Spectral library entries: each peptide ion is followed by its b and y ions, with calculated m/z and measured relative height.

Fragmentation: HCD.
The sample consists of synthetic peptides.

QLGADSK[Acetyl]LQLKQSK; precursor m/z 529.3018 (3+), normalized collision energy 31
```text
147.113 → 50 <y1>
234.145 → 120 <y2>
242.150 → 90 <b2>
299.171 → 10 <b3>
302.195 → 20 <y5^2>
362.203 → 110 <y3>
366.224 → 20 <y6^2>
422.766 → 80 <y7^2>
490.298 → 150 <y4>
507.819 → 150 <y8^2>
551.335 → 519 <y9^2>
603.382 → 170 <y5>
608.848 → 879 <y10^2>
644.367 → 160 <y11^2>
672.878 → 999 <y12^2>
720.396 → 40 <b13^2>
729.420 → 100 <y13^2>
731.441 → 200 <y6>
742.373 → 30 <b7>
844.525 → 250 <y7>
855.457 → 20 <b8>
1014.631 → 30 <y8>
1101.663 → 20 <y9>
```

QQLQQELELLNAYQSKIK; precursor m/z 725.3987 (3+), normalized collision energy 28
```text
147.113 → 259 <y1>
257.124 → 185 <b2>
260.197 → 74 <y2>
370.208 → 185 <b3>
475.324 → 148 <y4>
476.267 → 222 <y8^2>
498.267 → 74 <b4>
532.809 → 222 <y9^2>
653.872 → 185 <y11^2>
710.414 → 222 <y12^2>
755.368 → 185 <b6>
766.446 → 518 <y6>
774.935 → 259 <y13^2>
837.483 → 370 <y7>
838.965 → 814 <y14^2>
902.994 → 444 <y15^2>
951.526 → 999 <y8>
959.536 → 740 <y16^2>
997.495 → 407 <b8>
1064.610 → 407 <y9>
1110.579 → 185 <b9>
1177.694 → 185 <y10>
1306.737 → 74 <y11>
```

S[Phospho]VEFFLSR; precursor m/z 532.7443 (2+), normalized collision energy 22
```text
175.119 → 120 <y1>
262.151 → 320 <y2>
267.074 → 110 <b2>
375.235 → 330 <y3>
396.117 → 130 <b3>
399.711 → 140 <y6^2>
522.303 → 629 <y4>
669.372 → 999 <y5>
798.414 → 819 <y6>
897.483 → 50 <y7>
```

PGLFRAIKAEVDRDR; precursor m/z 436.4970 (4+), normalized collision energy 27
```text
155.081 → 30 <b2>
175.119 → 50 <y1>
223.627 → 40 <y3^2>
330.675 → 50 <y5^2>
430.715 → 30 <y7^2>
492.607 → 60 <y12^3>
494.762 → 30 <y8^2>
523.623 → 30 <b14^3>
530.302 → 160 <y13^3>
542.319 → 10 <b10^2>
549.309 → 999 <y14^3>
586.823 → 10 <y10^2>
```

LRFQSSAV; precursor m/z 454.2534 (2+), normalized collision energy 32
```text
118.086 → 999 <y1>
189.123 → 579 <y2>
270.192 → 140 <b2>
273.163 → 120 <b4^2>
316.679 → 20 <b5^2>
417.261 → 90 <b3>
545.319 → 340 <b4>
632.352 → 240 <b5>
719.383 → 739 <b6>
790.421 → 959 <b7>
794.416 → 30 <y7>
```

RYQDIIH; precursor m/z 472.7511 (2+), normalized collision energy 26
```text
156.077 → 999 <y1>
269.161 → 120 <y2>
382.245 → 60 <y3>
448.230 → 10 <b3>
497.272 → 10 <y4>
563.257 → 300 <b4>
676.341 → 350 <b5>
789.425 → 899 <b6>
```

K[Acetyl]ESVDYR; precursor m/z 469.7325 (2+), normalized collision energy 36
```text
175.119 → 150 <y1>
300.155 → 80 <b2>
338.182 → 999 <y2>
387.187 → 40 <b3>
453.209 → 60 <y3>
552.278 → 30 <y4>
639.310 → 340 <y5>
768.352 → 190 <y6>
```

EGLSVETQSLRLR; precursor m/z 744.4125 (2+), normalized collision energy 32
```text
175.119 → 500 <y1>
288.203 → 250 <y2>
437.267 → 500 <y7^2>
679.891 → 999 <y12^2>
```

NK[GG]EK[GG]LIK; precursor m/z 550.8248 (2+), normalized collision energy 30
```text
147.113 → 749 <y1>
260.197 → 470 <y2>
357.188 → 230 <b2>
373.281 → 140 <y3>
486.231 → 110 <b3>
493.803 → 999 <y6^2>
615.419 → 210 <y4>
728.369 → 80 <b4>
744.461 → 669 <y5>
841.453 → 140 <b5>
954.537 → 350 <b6>
986.599 → 70 <y6>
```

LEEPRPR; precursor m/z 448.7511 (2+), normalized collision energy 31
```text
175.119 → 100 <y1>
243.134 → 270 <b2>
263.166 → 999 <y4^2>
272.172 → 120 <y2>
327.688 → 290 <y5^2>
372.177 → 30 <b3>
392.209 → 100 <y6^2>
428.273 → 20 <y3>
525.326 → 150 <y4>
625.330 → 30 <b5>
654.368 → 70 <y5>
722.383 → 30 <b6>
783.411 → 60 <y6>
```